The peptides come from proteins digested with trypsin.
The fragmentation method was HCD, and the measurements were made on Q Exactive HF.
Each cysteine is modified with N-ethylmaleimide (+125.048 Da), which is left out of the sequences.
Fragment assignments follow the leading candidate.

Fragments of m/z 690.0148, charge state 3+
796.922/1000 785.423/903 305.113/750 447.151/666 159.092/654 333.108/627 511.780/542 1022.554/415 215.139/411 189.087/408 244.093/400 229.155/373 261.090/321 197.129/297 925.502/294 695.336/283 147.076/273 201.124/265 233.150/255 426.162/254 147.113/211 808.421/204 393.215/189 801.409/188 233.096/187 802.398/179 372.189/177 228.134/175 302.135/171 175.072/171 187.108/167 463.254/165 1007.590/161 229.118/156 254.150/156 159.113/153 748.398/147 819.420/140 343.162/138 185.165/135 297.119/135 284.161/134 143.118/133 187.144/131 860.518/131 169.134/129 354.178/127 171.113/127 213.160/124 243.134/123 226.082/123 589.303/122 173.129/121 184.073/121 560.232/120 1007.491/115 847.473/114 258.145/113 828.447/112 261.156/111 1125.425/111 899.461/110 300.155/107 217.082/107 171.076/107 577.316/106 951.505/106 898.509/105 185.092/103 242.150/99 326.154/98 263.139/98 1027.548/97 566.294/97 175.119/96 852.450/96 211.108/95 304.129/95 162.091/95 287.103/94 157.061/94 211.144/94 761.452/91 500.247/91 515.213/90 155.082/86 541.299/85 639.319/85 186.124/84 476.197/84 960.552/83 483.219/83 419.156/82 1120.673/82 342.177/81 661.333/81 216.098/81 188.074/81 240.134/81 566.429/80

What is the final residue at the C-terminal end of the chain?
Lysine, written K.

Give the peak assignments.
ion	m/z
y1 +K	147.113
y4 +CTL	589.303
y6 +PV	785.423
y6²⁺	393.215
y7 +I	898.509
y8 +E	1027.548
y11²⁺ +PEK[GG]	748.398
y12²⁺ +P	796.922
b2 +SS	175.072
b5 +SVD	476.197
b2-H2O	157.061
b3-H2O	244.093
b4-H2O	343.162
a2	147.076
internal SVD	302.135
internal PPEK[GG]	566.294
internal PVCTL	639.319
internal PPEK[GG]E	695.336
internal PPEK[GG]EI	808.421

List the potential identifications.
SSSVDPPEK[GG]EIPVCTLK (almost certain)

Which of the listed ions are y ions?
y1, y4, y6, y7, y8, y11 and y12.

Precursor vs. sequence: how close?
Calculated m/z 690.0138 implies an error of +1.5 ppm.